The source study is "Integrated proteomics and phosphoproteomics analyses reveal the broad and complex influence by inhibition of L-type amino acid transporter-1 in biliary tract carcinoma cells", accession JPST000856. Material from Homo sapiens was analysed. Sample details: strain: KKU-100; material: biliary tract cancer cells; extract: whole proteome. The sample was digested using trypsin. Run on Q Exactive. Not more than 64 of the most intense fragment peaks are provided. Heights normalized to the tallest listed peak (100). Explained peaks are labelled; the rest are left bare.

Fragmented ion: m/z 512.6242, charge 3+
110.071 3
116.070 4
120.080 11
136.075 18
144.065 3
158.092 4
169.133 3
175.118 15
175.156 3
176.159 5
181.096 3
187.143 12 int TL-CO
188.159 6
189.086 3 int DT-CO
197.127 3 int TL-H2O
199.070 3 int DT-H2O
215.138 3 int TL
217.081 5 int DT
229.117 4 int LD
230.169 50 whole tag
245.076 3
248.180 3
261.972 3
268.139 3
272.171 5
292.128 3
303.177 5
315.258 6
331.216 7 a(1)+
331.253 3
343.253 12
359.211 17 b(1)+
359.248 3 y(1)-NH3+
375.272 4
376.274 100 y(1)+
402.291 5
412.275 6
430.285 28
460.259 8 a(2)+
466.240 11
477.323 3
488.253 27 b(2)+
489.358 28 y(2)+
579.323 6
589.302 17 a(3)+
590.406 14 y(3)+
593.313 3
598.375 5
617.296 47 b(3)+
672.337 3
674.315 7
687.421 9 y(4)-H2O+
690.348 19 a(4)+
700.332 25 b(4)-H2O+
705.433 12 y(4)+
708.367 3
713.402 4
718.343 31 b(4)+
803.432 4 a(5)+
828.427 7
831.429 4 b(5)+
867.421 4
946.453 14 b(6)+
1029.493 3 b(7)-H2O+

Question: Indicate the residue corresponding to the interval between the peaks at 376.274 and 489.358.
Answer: gap=113.084; residue=leucine or isoleucine (L/I); residue mass=113.084

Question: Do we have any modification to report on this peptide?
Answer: Yes, report a TMT 6/10/11-plex tag on the N-terminus and a TMT 6/10/11-plex tag on K9.

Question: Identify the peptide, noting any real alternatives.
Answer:
- [TMT6plex]-EEETLDTIK[TMT6plex], 0.99